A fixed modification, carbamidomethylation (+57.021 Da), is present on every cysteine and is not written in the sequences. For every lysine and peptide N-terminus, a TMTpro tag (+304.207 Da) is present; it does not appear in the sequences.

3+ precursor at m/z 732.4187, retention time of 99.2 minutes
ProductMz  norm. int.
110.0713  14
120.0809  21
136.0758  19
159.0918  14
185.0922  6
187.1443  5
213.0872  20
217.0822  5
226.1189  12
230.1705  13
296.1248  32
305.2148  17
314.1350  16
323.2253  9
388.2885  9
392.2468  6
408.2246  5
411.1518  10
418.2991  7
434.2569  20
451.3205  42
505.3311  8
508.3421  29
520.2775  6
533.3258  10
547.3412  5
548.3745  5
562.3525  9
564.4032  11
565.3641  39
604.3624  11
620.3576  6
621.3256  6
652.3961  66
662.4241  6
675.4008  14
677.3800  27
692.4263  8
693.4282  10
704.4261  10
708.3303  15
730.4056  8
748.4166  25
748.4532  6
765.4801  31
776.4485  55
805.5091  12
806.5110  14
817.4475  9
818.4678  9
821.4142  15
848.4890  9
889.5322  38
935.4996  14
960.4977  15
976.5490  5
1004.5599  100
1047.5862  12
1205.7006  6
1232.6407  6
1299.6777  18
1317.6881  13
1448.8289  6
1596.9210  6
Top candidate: SLGN[Deamidated]VIDPDTIISGGK, probability 0.99
Elemental formula: C84[13C]14H165N19[15N]4O32 | Error: +0.0 ppm | Matched intensity: 57% | Bond coverage: 13 of 15 | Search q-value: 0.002 | Protein: Isoleucine--tRNA ligase, mitochondrial (Iars2, A0A0G2K261)
What each peak is: 451.3205 = y_1, 508.3421 = y_2, 565.3641 = y_3, 652.3961 = y_4, 765.4801 = y_5, 817.4475 = y_13(2+), 392.2468 = b_1, 505.3311 = b_2, 562.3525 = b_3, 677.3800 = b_4, 776.4485 = b_5, 889.5322 = b_6, 1004.5599 = b_7, 1317.6881 = b_10, 748.4532 = y_5-NH3, 1299.6777 = b_10-H2O, 185.0922 = DP-CO internal, 213.0872 = DP internal, 217.0822 = DT internal, 296.1248 = PDT-H2O internal, 314.1350 = PDT internal, 305.2148 = cleaved tag

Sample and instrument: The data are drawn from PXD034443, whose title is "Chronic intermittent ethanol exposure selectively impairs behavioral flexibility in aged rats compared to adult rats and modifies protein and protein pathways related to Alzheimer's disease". The biological material was derived from Rattus norvegicus. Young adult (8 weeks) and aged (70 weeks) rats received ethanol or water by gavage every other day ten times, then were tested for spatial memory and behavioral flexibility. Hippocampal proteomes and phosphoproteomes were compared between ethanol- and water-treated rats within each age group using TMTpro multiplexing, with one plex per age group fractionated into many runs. Recorded for this sample: material: hippocampus; time: young adult (8 weeks old at start); tmt mix: ethanol gavage and water gavage rats; fraction: 1. Proteins were subjected to digestion with trypsin. Acquisition was done on Q Exactive HF.